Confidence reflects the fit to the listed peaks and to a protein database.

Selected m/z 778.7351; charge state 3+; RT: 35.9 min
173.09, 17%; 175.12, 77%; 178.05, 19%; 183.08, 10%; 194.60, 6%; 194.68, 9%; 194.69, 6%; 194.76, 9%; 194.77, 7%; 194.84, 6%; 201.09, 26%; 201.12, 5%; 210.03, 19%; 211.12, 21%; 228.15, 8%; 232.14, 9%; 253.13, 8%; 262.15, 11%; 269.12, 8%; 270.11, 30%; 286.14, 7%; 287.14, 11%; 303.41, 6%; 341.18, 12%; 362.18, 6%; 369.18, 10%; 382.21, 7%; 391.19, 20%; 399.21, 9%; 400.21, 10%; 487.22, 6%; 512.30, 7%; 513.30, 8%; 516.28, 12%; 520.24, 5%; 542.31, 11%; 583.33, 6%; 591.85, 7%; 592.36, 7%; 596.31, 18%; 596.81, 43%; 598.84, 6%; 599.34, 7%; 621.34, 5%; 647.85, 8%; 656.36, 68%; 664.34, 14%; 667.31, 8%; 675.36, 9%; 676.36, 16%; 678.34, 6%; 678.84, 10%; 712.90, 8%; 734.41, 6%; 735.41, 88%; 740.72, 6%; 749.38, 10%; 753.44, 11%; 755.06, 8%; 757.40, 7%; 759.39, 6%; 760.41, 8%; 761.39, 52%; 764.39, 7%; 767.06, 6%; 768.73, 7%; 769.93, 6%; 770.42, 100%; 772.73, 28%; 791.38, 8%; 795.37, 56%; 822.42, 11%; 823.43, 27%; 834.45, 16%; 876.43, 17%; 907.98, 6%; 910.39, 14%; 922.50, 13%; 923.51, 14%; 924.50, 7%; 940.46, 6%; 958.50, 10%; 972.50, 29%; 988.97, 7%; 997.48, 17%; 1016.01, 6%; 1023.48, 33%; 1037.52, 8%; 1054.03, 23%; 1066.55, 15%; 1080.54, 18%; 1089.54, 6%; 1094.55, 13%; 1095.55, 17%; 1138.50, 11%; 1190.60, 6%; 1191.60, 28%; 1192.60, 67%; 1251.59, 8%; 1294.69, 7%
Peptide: ARLNQGLSSRLDLDQFESER
Assignment confidence: very strong, 99%
Mods: none | Theoretical neutral mass: 2333.1724 Da | Intensity explained: 45% | Cleavages seen: 16 of 19 | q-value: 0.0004 | Source protein: Outer membrane protein OprM (oprM, A0A0S4KS28) | Residues: 201-220
Identified fragments: 770.42 = b14++, 175.12 = y1, 656.36 = b12++, 795.37 = y6, 1023.48 = y8, 972.50 = b17++, 772.73 = precursor-H2O+++, 1054.03 = y18++, 211.12 = b2-NH3, 391.19 = y3, 1080.54 = b19++, 876.43 = y15++, 997.48 = y17++, 834.45 = b15++, 910.39 = y7, 542.31 = b10++, 753.44 = b7, 1138.50 = y9, 287.14 = y2-NH3, 755.06 = y19+++, 647.85 = b12-NH3++, 1251.59 = y10, 228.15 = b2, 791.38 = y13++, 667.31 = y5, 712.90 = b13++, 1294.69 = b12-NH3, 512.30 = int(RLNQ), 988.97 = y17-NH3++, 599.34 = b11++ 13C, 1016.01 = b18++, 907.98 = b16++, 940.46 = y16++, 598.84 = b11++, 583.33 = b5, 520.24 = y4, 201.12 = int(LS)

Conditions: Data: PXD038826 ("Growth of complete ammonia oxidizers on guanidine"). This one is from Candidatus Nitrospira inopinata. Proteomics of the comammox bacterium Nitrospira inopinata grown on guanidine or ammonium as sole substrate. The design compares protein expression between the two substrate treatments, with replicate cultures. The protease here was trypsin. Spectra from Q Exactive HF, fragmentation method HCD.